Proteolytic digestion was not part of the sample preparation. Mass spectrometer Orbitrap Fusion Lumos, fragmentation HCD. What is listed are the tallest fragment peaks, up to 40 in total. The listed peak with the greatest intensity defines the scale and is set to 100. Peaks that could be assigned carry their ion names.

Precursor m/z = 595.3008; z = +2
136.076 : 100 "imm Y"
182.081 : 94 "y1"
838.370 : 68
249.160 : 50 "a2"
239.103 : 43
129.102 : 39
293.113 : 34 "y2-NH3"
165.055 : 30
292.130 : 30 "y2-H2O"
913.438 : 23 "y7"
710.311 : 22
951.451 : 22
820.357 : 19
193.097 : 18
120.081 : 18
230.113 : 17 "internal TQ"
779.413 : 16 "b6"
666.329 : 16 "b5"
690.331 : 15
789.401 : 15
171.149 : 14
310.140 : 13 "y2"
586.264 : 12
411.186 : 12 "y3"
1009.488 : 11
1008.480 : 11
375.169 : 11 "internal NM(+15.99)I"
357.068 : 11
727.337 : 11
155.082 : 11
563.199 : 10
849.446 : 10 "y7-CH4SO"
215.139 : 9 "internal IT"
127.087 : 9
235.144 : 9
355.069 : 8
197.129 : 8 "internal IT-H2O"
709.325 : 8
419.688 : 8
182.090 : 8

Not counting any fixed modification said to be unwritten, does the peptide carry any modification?
Yes, report oxidation on M5.

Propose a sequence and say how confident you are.
  YLKNM(+15.99)ITQY: almost certain, 99%
Apparently also in the isolation window: ETDHINQIGY, charge 2, m/z 595.28; its peaks: 239.103 -> y2, 710.311 -> b6, 838.370 -> b7, 951.451 -> b8, 1008.480 -> b9